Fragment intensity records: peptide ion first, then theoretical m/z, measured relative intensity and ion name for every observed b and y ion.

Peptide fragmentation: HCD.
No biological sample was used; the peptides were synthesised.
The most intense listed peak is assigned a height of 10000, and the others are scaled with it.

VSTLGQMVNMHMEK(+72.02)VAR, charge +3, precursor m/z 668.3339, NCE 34
175.119 (3013) y1
187.108 (2539) b2
246.156 (1360) y2
288.155 (1003) b3
345.224 (1043) y3
471.745 (1848) y7 2+
537.265 (888) y8 2+
545.341 (2183) y4
594.287 (2280) y9 2+
643.821 (3516) y10 2+
674.383 (2749) y5
709.341 (2820) y11 2+
773.370 (695) y12 2+
801.881 (10000) y13 2+
805.424 (6162) y6
858.423 (2620) y14 2+
908.947 (722) y15 2+
942.483 (7954) y7
952.463 (982) y16 2+
1073.523 (3435) y8
1187.566 (8823) y9
1286.634 (3804) y10
1417.675 (1951) y11
1602.755 (327) y13

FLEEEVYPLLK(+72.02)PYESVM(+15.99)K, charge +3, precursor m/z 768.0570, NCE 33
147.113 (6543) y1
261.160 (3374) b2
294.148 (3770) y2
435.207 (2529) y7 2+
480.249 (2052) y4
609.291 (1572) y5
648.288 (1936) b5
717.382 (4514) b11 2+
747.356 (2247) b6
772.355 (2299) y6
869.407 (10000) y7
910.419 (2913) b7
1069.523 (1885) y8
1078.529 (1976) b17 2+

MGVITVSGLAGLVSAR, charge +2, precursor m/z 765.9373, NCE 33
175.119 (1130) y1
189.069 (3057) b2
246.156 (234) y2
288.138 (5566) b3
333.188 (744) y3
401.222 (276) b4
432.257 (517) y4
502.269 (360) b5
545.341 (235) y5
602.362 (1824) y6
673.399 (2102) y7
745.391 (181) b8
786.483 (948) y8
843.505 (4177) y9
930.537 (10000) y10
1029.605 (4609) y11
1130.653 (7837) y12
1243.737 (1620) y13

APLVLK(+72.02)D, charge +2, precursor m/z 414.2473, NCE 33
134.045 (6797) y1
169.097 (5713) b2
282.181 (10000) b3
334.161 (6494) y2
381.250 (7812) b4
447.245 (762) y3
494.334 (2920) b5

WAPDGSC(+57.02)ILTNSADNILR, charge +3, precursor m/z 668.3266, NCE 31
175.119 (10000) y1
258.124 (5107) b2
288.203 (1545) y2
401.287 (293) y3
451.738 (393) y8 2+
515.330 (3928) y4
527.225 (482) b5
558.804 (515) y10 2+
615.346 (954) y11 2+
630.357 (5117) y5
695.361 (577) y12 2+
701.394 (6465) y6
774.288 (602) b7
788.426 (3958) y7
887.372 (4583) b8
902.469 (6191) y8
1000.456 (1385) b9
1003.517 (4502) y9
1116.601 (1736) y10
1229.685 (1761) y11

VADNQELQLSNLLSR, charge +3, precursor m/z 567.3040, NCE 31
171.113 (2395) b2
175.119 (3828) y1
244.663 (188) y4 2+
262.151 (2979) y2
286.140 (829) b3
375.235 (4861) y3
400.183 (1243) b4
401.743 (193) y7 2+
488.319 (2213) y4
522.314 (143) y9 2+
528.241 (1483) b5
602.362 (5684) y5
657.284 (4475) b6
689.394 (10000) y6
770.368 (1427) b7
802.478 (7021) y7
898.427 (1836) b8
930.537 (2323) y8
1011.511 (173) b9
1043.621 (352) y9
1172.663 (152) y10
1212.585 (152) b11
1325.670 (23) b12

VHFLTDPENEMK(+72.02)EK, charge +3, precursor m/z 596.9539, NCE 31
147.113 (4663) y1
237.135 (6455) b2
276.155 (3230) y2
304.160 (1097) y4 2+
357.184 (424) b6 2+
384.203 (5508) b3
425.702 (535) y6 2+
476.271 (3413) y3
497.287 (2441) b4
538.750 (1501) y8 2+
591.775 (740) b10 2+
598.335 (1898) b5
607.312 (3474) y4
713.362 (10000) b6
736.355 (4729) y5
810.414 (847) b7
821.875 (286) b13 2+
850.398 (5898) y6
939.457 (1216) b8
979.440 (619) y7
1053.500 (282) b9
1076.493 (210) y8
1313.583 (94) b11

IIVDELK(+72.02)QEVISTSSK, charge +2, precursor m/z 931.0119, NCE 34
147.113 (835) y1
227.175 (10000) b2
234.145 (1582) y2
321.177 (2971) y3
326.244 (817) b3
422.225 (2620) y4
441.271 (1283) b4
509.257 (9443) y5
570.313 (2908) b5
589.817 (234) y10 2+
622.341 (5762) y6
646.359 (133) y11 2+
683.397 (822) b6
721.409 (3413) y7
768.394 (122) y13 2+
814.443 (178) b14 2+
850.452 (4465) y8
883.513 (493) b7
978.510 (6714) y9
1011.572 (397) b8
1140.615 (828) b9
1178.626 (7568) y10
1239.683 (231) b10
1291.710 (3369) y11
1420.753 (1730) y12
1535.780 (3845) y13
1634.848 (2832) y14